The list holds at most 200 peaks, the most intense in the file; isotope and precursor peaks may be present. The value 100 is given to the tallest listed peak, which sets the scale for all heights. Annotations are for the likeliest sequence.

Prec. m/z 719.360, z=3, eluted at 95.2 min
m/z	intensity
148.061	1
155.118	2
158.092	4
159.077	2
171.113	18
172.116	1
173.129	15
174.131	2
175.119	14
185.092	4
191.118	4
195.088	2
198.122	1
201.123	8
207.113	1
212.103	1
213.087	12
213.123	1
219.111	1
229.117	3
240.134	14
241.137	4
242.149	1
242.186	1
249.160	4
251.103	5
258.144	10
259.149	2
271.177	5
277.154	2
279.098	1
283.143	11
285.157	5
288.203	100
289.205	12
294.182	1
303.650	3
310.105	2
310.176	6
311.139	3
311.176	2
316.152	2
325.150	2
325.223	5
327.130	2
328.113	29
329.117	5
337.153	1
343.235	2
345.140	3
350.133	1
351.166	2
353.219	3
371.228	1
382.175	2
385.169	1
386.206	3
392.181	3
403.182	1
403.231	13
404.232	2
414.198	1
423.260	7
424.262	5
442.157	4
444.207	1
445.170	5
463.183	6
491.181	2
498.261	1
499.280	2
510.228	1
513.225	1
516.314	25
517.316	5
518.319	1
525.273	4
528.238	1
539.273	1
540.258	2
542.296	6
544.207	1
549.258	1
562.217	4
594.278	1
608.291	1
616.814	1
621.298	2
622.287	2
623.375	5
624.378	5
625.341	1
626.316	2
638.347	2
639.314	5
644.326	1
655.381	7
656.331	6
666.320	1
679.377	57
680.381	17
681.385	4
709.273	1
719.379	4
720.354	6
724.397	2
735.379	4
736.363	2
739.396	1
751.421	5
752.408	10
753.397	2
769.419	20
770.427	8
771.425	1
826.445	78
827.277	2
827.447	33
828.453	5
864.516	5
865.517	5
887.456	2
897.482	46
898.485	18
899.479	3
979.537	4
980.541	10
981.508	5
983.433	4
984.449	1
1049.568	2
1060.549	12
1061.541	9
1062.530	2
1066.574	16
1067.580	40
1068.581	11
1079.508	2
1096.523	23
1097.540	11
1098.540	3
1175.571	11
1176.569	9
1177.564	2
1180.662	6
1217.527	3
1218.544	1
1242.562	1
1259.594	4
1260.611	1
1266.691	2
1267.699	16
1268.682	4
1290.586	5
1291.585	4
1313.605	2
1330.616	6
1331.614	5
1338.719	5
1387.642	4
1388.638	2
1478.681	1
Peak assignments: y1-NH3 158.09, y1 175.12, int. PD-CO 185.09, int. AF-CO 191.12, int. LD-CO 201.12, int. NP 212.10, int. PD 213.09, int. AF 219.11, int. LD 229.12, b2 242.19, int. YL-CO 249.16, int. DY-CO 251.10, y2-NH3 271.18, int. YL 277.15, int. DY 279.10, int. FY-CO 283.14, int. NGL 285.16, y2 288.20, y2 isotope 289.21, int. FY 311.14, int. NPD 327.13, int. PDD 328.11, int. PDD isotope 329.12, a3 343.24, int. DYA 350.13, b3-H2O 353.22, b3 371.23, int. YAF 382.18, y3-NH3 386.21, int. YLD 392.18, y3 403.23, y3 isotope 404.23, int. ENGL 414.20, int. NPDD 442.16, y4-NH3 499.28, y4 516.31, y4 isotope 517.32, y4 2nd isotope 518.32, b5-NH3 525.27, b10-NH3++ 540.26, b5 542.30, int. PDDYA 562.22, b11-H2O++ 621.30, b6-NH3 638.35, b6 655.38, y5 679.38, y5 isotope 680.38, y5 2nd isotope 681.39, b7 769.42, b7 isotope 770.43, b7 2nd isotope 771.43, y6 826.45, y6 isotope 827.45, y6 2nd isotope 828.45, y7 897.48, y7 isotope 898.49, b9 981.51, y8 1060.55, b10-NH3 1079.51, b10 1096.52, y9 1175.57, y9 isotope 1176.57, y9 2nd isotope 1177.56, b11-NH3 1242.56, b11 1259.59, y10 1290.59, y10 isotope 1291.59, b12-NH3 1313.61, b12 1330.62, b12 isotope 1331.61, y11 1387.64, y11 isotope 1388.64
ID: IKENGLNPDDYAFYLDLR (confident)
Formula: C98H146N24O31; Theoretical neutral mass: 2155.0586 Da; Intensity explained: 65%; Cleavages seen: 15 of 17; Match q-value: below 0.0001
Probably mixed in: VASISDLQSILYK (2+), giving b2 171.11, b3 258.14, y2 310.18, y3 423.26, y5 623.38, y7 864.52, y9 1066.57, y11 1266.69

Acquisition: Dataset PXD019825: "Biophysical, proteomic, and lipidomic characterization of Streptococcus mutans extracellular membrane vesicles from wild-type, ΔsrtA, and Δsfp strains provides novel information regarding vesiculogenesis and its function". The sample was obtained from Streptococcus mutans serotype C. The sample: material: cytoplasmic membrane; medium: Terleckyj defined medium; genotype: sfp deletion. The protease used was trypsin. Instrument of acquisition: Q Exactive HF.